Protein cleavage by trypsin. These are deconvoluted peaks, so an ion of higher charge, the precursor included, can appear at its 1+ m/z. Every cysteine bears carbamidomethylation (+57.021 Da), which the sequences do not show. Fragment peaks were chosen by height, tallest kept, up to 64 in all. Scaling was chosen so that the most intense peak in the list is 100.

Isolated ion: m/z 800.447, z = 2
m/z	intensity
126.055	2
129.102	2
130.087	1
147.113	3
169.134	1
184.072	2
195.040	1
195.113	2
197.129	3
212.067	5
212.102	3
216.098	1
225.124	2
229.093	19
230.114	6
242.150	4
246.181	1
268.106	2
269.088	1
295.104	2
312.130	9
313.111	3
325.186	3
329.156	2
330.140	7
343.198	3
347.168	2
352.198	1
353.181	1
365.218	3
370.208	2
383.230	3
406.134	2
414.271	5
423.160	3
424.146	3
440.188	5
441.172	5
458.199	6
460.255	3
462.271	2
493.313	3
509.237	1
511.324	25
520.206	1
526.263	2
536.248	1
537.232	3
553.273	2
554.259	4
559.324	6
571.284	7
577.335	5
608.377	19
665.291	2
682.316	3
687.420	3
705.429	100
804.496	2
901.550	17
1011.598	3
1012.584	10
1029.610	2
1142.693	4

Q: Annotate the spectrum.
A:
y7: 705.43
y5: 511.32
y6: 608.38
b2: 229.09
y9: 901.55
y10-NH3: 1012.58
b3-H2O: 312.13
b5: 571.28
b3: 330.14
b4: 458.20
internal-TQ: 230.11
internal-PPPPAV: 559.32
b4-H2O: 440.19
b2-NH3: 212.07
y4: 414.27
b4-NH3: 441.17
b5-NH3: 554.26
y11: 1142.69
internal-QL: 242.15
b3-NH3: 313.11
internal-PPAV: 365.22
internal-TQ-H2O: 212.10
internal-PV: 197.13
internal-QPV: 325.19
y1: 147.11
internal-TQL: 343.20
internal-PPPPA: 460.26
b6-NH3: 682.32
y8: 804.50
internal-PP: 195.11
internal-PPPAV: 462.27
y1-H2O: 129.10
y10: 1029.61
b5-H2O: 553.27
internal-QLQ: 370.21
internal-PV-CO: 169.13
y2: 246.18
internal-NT: 216.10
y1-NH3: 130.09

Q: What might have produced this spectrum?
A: NNTQLQPVPPPPAVK
Est. probability: 99%